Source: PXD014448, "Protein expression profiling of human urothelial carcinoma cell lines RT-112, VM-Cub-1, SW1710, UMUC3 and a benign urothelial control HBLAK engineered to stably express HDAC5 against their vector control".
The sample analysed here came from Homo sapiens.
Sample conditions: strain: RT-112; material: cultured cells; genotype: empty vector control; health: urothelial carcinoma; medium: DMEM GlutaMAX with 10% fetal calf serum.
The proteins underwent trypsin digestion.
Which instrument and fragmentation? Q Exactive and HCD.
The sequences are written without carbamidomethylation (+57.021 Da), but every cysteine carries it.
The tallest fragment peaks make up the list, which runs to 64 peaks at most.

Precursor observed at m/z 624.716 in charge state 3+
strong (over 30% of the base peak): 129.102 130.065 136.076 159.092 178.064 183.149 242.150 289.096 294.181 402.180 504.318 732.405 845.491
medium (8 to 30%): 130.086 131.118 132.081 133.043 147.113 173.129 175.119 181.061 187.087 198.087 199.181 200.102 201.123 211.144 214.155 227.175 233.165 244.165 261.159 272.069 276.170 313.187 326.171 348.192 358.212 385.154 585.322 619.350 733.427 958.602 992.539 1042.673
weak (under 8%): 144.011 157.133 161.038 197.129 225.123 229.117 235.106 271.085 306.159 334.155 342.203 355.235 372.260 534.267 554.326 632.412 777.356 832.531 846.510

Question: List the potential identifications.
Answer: LQIAQLYPISIFIKPK
Estimated confidence: 99%

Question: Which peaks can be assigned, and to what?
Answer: y1 +K 147.113; y2 +P 244.165; y3 +K 372.260; y5 +FI 632.412; y7 +SI 832.531; y9 +PI 1042.673; b2 +LQ 242.150; b3 +I 355.235; b5 +AQ 554.326; y1-H2O 129.102; y1-NH3 130.086; b2-NH3 225.123; a2 214.155; immonium Y 136.076

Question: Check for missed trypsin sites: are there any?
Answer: No missed sites.

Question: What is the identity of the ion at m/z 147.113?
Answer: m/z 147.113 corresponds to y1, i.e. the last residue (K), charge 1+.

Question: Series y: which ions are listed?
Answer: y1, y2, y3, y5, y7 and y9.

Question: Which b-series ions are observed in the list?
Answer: b2, b3 and b5.